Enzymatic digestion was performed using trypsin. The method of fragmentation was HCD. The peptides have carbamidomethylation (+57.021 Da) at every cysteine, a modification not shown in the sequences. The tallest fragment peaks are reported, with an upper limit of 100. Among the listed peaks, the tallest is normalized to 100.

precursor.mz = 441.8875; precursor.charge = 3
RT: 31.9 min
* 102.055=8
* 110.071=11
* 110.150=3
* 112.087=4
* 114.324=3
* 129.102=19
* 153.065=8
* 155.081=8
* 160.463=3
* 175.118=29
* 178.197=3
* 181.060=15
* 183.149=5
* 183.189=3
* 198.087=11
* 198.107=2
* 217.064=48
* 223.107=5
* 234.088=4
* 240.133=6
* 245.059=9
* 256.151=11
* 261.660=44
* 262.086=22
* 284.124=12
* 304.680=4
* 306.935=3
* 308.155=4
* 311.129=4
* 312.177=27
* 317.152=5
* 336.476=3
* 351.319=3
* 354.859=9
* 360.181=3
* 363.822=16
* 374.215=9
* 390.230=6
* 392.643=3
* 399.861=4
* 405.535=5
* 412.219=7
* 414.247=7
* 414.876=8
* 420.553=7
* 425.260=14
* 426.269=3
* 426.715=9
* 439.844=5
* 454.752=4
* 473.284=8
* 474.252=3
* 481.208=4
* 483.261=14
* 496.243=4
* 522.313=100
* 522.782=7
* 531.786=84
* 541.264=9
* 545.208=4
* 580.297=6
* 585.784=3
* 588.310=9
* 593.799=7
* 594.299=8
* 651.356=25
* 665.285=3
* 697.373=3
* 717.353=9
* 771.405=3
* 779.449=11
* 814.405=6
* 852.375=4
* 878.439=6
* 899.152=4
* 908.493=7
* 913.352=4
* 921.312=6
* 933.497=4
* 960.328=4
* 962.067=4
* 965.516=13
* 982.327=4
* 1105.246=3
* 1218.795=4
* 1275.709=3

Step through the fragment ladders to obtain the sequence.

With m/z 441.8875 and charge 3+, the precursor has a neutral mass of 1322.641 Da.

With water plus a proton (19.018) as the starting point, the y ladder from the C-terminus reads:
y1 175.118: +156.100 = R
y2 312.177: +137.059 = H
y3 425.260: +113.083 = L/I
y4 522.313: +97.053 = P
y5 651.356: +129.043 = E
y6 779.449: +128.093 = K
y7 908.493: +129.044 = E
y8 965.516: +57.023 = G
Whole peptide (MH+) minus the last y ion: 358.13 = a stretch of undetermined residues

Reading, N- to C-terminus: (358.13 Da)GEKEPLHR (unresolved stretches are given as masses). Any L could be I.

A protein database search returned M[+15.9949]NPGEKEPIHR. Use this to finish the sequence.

- M[+15.9949]NP: calculated 358.131, observed 358.13
Whole peptide: calculated 1322.640 Da, measured 1322.641.

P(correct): 0.99
Marked peaks: 102.055 Imm-E, 110.071 Imm-H, 112.087 Imm-R-NH3, 155.081 internal PG, 175.118 y1, 198.087 b2-CH4SO, 234.088 a2, 245.059 b2-NH3, 261.660 y4^2, 262.086 b2, 284.124 internal PGE, 312.177 y2, 354.859 y9^3, 390.230 y6^2, 412.219 internal PGEK, 420.553 prec-CH4SO^3, 425.260 y3, 454.752 y7^2, 474.252 y8-H2O^2, 483.261 y8^2, 522.313 y4, 522.782 y9-H2O^2, 531.786 y9^2, 541.264 internal PGEKE, 580.297 y10-NH3^2, 651.356 y5, 779.449 y6, 908.493 y7, 965.516 y8